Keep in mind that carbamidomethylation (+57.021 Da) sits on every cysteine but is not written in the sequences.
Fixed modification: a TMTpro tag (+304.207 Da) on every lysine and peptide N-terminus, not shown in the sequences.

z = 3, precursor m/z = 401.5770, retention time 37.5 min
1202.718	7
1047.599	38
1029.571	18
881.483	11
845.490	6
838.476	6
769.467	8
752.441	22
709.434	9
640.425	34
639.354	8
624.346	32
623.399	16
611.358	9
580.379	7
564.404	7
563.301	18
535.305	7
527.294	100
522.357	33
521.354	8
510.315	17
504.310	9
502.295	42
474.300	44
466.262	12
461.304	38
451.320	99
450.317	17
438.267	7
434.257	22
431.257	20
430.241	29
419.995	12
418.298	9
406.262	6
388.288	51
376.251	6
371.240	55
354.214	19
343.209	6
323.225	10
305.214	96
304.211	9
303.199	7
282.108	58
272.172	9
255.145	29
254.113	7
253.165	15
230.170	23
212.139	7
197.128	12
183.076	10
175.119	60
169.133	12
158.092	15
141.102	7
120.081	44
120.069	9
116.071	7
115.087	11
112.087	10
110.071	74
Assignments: imm R-NH3 at 112.087; y1-NH3 at 158.092; y1 at 175.119; whole tag at 305.214; y3-NH3 at 354.214; y3 at 371.240; a1 at 406.262; b1 at 434.257; y4-NH3 at 510.315; a2 at 535.305; b2 at 563.301; y5-NH3 at 623.399; y5 at 640.425; y6-NH3 at 752.441; y6 at 769.467; prec at 1202.718
Possible identities:
1) EELRPVR (confidence 95%)
Mods: only the fixed ones
Formula: C46[13C]7H92N14[15N]2O15
Calculated mass: 1201.7104 Da
Matched intensity: 28%
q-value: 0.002
Organism: Mus musculus
Order not shown by the fragments: L3-R4, P5-V6

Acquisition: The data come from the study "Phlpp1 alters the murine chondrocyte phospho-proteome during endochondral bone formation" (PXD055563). The sample was sourced from Mus musculus. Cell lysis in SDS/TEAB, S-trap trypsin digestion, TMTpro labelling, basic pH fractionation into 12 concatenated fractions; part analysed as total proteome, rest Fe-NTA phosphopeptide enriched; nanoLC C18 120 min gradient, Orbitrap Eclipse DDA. Sample conditions: material: chondrocytes; extract: total protein (unenriched); fraction: 07. The peptides result from digestion with trypsin.